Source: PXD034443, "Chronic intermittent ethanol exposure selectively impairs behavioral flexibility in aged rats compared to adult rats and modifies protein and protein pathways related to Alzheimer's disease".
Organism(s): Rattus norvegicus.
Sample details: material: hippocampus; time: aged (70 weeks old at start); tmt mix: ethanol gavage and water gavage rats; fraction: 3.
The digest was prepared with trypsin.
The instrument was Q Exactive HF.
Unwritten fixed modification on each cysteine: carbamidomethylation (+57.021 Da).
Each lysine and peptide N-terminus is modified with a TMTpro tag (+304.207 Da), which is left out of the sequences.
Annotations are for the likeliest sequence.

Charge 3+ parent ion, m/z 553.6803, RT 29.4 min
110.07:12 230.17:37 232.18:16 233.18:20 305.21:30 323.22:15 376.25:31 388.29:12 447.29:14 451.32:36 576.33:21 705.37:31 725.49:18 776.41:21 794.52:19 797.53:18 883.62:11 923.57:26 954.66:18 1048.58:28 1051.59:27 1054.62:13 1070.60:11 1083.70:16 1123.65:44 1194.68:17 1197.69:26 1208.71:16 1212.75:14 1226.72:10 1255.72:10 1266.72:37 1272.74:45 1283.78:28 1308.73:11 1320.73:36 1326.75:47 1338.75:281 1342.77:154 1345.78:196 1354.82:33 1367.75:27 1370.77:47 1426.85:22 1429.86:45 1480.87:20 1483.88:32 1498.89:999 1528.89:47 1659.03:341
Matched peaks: [(451.32, "y1+ +K"), (883.62, "y2+ +K"), (954.66, "y3+ +A"), (1083.70, "y4+ +E"), (1212.75, "y5+ +E"), (1283.78, "y6+ +A"), (376.25, "b1+ +A"), (447.29, "b2+ +A"), (576.33, "b3+ +E"), (705.37, "b4+ +E"), (776.41, "b5+ +A"), (1208.71, "b6+ +K"), (1659.03, "precursor+"), (305.21, "tag ion")]
Putative IDs:
* AAEEAKK: probable, 90%
Modified residues: only the fixed ones
Calculated monoisotopic mass: 1658.0185 Da
Intensity explained: 20%
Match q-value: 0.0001
From protein: Phosphoserine aminotransferase (Psat1, A0A0G2KAC0)
Location: 111-117
Organism: Rattus norvegicus
Stretches of unproven order: none